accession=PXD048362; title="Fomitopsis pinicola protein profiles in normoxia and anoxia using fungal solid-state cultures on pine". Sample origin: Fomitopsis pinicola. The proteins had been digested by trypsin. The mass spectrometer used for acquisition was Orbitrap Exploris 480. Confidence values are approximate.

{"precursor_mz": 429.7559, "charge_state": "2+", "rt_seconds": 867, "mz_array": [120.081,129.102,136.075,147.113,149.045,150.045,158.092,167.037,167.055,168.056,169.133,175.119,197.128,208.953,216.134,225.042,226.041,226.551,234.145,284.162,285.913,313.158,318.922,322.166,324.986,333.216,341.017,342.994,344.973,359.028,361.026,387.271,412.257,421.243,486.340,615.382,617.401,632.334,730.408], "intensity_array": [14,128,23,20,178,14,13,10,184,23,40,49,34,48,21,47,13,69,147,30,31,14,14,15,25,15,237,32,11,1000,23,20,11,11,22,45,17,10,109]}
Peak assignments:
y1-17 158.09
y1 175.12
a2 216.13
y3 387.27
parent-17(2+) 421.24
y4 486.34
y5 615.38
y6 730.41
Top candidate: KDEVVIR
Confidence: high, 90%
Lower-ranked matches: none
Modified residues: none
Formula: C37H67N11O12
Monoisotopic mass: 857.4971 Da
Matched intensity: 10%
Cleavages seen: 5 of 6